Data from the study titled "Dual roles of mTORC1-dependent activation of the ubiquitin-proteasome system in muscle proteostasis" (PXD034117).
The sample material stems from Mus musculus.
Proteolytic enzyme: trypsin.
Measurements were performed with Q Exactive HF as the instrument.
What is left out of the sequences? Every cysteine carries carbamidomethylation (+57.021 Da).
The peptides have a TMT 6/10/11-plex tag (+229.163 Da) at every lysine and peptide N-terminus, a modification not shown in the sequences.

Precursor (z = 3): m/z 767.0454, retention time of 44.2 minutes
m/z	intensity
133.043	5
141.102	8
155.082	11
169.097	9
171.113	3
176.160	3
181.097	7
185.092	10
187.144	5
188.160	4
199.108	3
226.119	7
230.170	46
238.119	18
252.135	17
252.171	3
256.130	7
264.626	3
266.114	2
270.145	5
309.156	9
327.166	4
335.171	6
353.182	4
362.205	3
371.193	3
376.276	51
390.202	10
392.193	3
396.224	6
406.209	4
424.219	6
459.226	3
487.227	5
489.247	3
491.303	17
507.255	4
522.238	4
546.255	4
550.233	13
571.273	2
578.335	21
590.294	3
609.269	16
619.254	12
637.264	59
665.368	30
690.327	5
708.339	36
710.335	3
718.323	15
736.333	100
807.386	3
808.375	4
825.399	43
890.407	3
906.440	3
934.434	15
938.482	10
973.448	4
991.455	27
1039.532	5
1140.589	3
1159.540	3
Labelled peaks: {"376.276": "y1", "491.303": "y2", "578.335": "y3", "665.368": "y4", "825.399": "y5", "938.482": "y6", "1039.532": "y7", "390.202": "b1", "550.233": "b2", "637.264": "b3", "736.333": "b4", "934.434": "b6", "991.455": "b7", "1159.540": "b9", "807.386": "y5-H2O", "808.375": "y5-NH3", "619.254": "b3-H2O", "718.323": "b4-H2O", "973.448": "b7-H2O", "362.205": "a1", "522.238": "a2", "609.269": "a3", "708.339": "a4", "906.440": "a6", "141.102": "PA-CO internal", "155.082": "GP internal", "169.097": "PA internal", "171.113": "PT-CO internal", "181.097": "PT-H2O internal", "199.108": "PT internal", "226.119": "GPA internal", "238.119": "PTG-H2O internal", "252.135": "PAT-H2O internal", "256.130": "PTG internal", "270.145": "PAT internal", "327.166": "TGPA internal", "353.182": "PTGP internal", "371.193": "PATT internal", "424.219": "PTGPA internal", "133.043": "immonium C(cam)", "230.170": "intact tag"}
What it could be: {"CCSVPTGPATTICSSDK": 0.99}
Calculated mass: 2298.1060 Da; Precursor error: +3.6 ppm; Backbone bonds with an ion: 14 of 16; Precursor neutral mass: 2298.114 Da; Stretches of unproven order: P5-T6, P8-A9